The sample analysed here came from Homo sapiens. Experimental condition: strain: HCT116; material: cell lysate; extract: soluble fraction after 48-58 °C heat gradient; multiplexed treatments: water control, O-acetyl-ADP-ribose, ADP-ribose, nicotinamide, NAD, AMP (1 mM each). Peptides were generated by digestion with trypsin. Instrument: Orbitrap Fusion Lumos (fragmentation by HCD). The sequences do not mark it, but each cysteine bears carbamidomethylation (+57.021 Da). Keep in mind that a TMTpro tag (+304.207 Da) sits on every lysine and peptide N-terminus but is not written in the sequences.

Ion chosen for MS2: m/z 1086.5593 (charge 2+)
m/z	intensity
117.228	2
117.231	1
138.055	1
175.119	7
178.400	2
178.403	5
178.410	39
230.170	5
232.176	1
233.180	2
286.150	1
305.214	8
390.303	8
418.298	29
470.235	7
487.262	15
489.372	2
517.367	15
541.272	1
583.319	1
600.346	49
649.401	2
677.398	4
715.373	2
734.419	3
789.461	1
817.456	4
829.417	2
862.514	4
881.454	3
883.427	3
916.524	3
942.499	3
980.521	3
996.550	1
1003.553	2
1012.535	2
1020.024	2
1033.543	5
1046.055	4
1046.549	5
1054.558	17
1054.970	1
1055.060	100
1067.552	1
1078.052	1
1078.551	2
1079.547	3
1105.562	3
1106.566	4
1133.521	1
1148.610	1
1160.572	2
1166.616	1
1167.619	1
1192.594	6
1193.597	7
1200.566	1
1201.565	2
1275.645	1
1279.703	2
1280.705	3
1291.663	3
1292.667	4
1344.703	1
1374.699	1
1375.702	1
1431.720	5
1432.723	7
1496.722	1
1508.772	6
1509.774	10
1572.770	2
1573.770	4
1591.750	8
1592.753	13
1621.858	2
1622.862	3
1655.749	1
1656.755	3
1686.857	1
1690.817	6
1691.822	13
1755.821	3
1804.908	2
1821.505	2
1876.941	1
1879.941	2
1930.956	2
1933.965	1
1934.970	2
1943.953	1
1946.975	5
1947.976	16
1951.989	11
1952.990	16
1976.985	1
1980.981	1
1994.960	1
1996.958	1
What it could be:
* LVCGM(ox)VSYLNDLPSQR	high
Mods: oxidation on M5
Chemical formula: C87[13C]7H155N23[15N]2O29S2
Theoretical neutral mass: 2171.1040 Da
Mass error: +0.0 ppm
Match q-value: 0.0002
From protein: Peroxisomal acyl-coenzyme A oxidase 1 (ACOX1, Q15067)
Location: 447-462
Species: Homo sapiens
Precursor neutral mass: 2171.104 Da
Order taken from the database: P13-Q15
Labelled peaks: 175.12 (y1), 286.15 (y2-NH3), 305.21 (cleaved tag), 390.30 (a1), 418.30 (b1), 470.24 (y4-NH3), 487.26 (y4), 489.37 (a2), 517.37 (b2), 583.32 (y5-NH3), 600.35 (y5), 649.40 (a3), 677.40 (b3), 715.37 (y6), 734.42 (b4), 817.46 (b5-CH4SO), 829.42 (y7), 881.45 (b5), 916.52 (b6-CH4SO), 942.50 (y8), 980.52 (b6), 1003.55 (b7-CH4SO), 1054.56 (prec-CH4SO++), 1067.55 (b7), 1078.05 (prec-NH3++), 1078.55 (prec-NH3++ iso1), 1105.56 (y9), 1106.57 (y9 iso1), 1166.62 (b8-CH4SO), 1167.62 (b8-CH4SO iso1), 1192.59 (y10), 1193.60 (y10 iso1), 1279.70 (b9-CH4SO), 1280.71 (b9-CH4SO iso1), 1291.66 (y11), 1292.67 (y11 iso1), 1374.70 (y12-CH4SO), 1375.70 (y12-CH4SO iso1), 1431.72 (y13-CH4SO), 1432.72 (y13-CH4SO iso1), 1508.77 (b11-CH4SO), 1509.77 (b11-CH4SO iso1), 1572.77 (b11), 1591.75 (y14-CH4SO), 1592.75 (y14-CH4SO iso1), 1621.86 (b12-CH4SO), 1622.86 (b12-CH4SO iso1), 1655.75 (y14), 1690.82 (y15-CH4SO), 1980.98 (b15-NH3)